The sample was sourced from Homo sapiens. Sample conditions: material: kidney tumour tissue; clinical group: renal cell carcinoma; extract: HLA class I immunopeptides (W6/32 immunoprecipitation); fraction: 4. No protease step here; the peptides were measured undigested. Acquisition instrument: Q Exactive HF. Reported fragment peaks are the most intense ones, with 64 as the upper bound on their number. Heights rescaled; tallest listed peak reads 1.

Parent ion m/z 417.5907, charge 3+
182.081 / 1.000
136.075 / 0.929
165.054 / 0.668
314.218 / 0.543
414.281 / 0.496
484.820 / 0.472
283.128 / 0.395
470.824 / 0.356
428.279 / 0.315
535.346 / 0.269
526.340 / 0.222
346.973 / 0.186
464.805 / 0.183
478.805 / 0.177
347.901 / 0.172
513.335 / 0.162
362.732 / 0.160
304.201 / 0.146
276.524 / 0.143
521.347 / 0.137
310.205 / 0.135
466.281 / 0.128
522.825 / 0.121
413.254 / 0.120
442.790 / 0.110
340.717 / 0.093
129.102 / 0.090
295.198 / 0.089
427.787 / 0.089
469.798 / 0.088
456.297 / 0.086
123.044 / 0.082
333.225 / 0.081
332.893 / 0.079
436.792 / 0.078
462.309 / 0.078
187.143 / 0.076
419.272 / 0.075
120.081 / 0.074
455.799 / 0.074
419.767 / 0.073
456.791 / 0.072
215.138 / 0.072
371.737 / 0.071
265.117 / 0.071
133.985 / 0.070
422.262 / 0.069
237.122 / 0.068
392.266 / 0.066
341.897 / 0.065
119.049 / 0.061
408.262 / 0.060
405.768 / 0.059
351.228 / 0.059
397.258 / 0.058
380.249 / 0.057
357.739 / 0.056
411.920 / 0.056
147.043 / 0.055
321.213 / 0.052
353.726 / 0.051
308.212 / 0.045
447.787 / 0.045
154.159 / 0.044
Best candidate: RRSLKTILTY, 99%
Modified residues: none | Formula: C56H99N17O15 | Calculated monoisotopic mass: 1249.7507 Da | Bond coverage: 5 of 9 | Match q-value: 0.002 | Order taken from the database: R1-K5
Peak labels: 136.075 -> imm Y | 182.081 -> y1 | 187.143 -> int. TI-28 | 215.138 -> int. TI | 265.117 -> y2-18 | 283.128 -> y2 | 295.198 -> b2-18 | 321.213 -> b5^2+ | 362.732 -> b6-18^2+ | 371.737 -> b6^2+ | 419.272 -> b7-18^2+ | 419.767 -> b7-17^2+ | 428.279 -> b7^2+ | 484.820 -> b8^2+ | 526.340 -> b9-18^2+ | 535.346 -> b9^2+